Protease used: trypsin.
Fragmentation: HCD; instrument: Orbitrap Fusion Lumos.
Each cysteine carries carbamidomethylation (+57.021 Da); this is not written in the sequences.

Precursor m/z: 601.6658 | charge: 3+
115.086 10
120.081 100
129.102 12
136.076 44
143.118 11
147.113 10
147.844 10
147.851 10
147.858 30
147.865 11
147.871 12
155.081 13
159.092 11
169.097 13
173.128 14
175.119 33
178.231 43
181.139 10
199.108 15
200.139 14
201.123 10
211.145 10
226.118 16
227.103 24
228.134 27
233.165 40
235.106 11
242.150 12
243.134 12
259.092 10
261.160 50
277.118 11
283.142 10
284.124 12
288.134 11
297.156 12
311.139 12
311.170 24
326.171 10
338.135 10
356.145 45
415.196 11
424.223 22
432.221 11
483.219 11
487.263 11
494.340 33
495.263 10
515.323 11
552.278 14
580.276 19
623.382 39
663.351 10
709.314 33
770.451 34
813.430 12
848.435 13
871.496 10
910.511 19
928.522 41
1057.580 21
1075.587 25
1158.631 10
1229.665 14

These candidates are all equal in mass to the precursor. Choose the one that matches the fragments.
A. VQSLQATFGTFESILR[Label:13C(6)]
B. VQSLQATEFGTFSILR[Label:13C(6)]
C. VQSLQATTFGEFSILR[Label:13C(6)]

Option: A; peptide: VQSLQATFGTFESILR[Label:13C(6)].

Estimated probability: 0.99
Peak annotations: 120.081 -> imm F, 181.139 -> y1, 200.139 -> a2, 228.134 -> b2, 297.156 -> b3-H2O, 494.340 -> y4, 623.382 -> y5, 770.451 -> y6, 871.496 -> y7, 910.511 -> y8-H2O, 928.522 -> y8, 1057.580 -> y9-H2O, 1075.587 -> y9, 1158.631 -> y10-H2O, 1229.665 -> y11-H2O